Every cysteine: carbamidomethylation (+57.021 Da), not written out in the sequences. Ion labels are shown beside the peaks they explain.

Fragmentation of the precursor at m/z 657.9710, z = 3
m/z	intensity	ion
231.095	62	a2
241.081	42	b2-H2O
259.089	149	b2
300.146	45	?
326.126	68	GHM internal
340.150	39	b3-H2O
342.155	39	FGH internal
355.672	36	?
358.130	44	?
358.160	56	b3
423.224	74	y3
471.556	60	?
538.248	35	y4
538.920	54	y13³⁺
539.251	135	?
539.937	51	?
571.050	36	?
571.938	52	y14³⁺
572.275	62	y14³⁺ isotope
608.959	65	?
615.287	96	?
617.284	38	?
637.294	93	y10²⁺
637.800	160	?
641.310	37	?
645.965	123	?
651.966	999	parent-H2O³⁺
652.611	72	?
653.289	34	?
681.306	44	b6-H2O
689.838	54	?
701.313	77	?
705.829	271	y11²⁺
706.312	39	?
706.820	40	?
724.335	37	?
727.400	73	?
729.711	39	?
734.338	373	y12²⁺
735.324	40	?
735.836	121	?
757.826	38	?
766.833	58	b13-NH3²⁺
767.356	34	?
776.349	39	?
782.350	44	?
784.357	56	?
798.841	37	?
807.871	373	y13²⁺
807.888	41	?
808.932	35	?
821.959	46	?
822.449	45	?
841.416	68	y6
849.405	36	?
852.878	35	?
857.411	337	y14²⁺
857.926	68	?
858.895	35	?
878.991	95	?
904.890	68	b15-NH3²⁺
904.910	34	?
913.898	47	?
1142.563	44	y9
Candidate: EEVFGHMETAFRDFEK
Certainty: 99%
PTMs: none
Elemental formula: C88H126N22O28S
Calculated mass: 1970.8833 Da
Precursor mass error: +4.0 ppm
Matched intensity: 60%
Backbone bonds with an ion: 9 of 15
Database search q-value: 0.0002
Species: Candidatus Lokiarchaeum
Observed mass: 1970.891 Da
Order not fixed by the main ion series: E8-A10, F11-R12, F14-K16

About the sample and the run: The analysed material came from Candidatus Lokiarchaeum ossiferum. Peptides were produced with trypsin as the protease. These spectra were measured on timsTOF HT.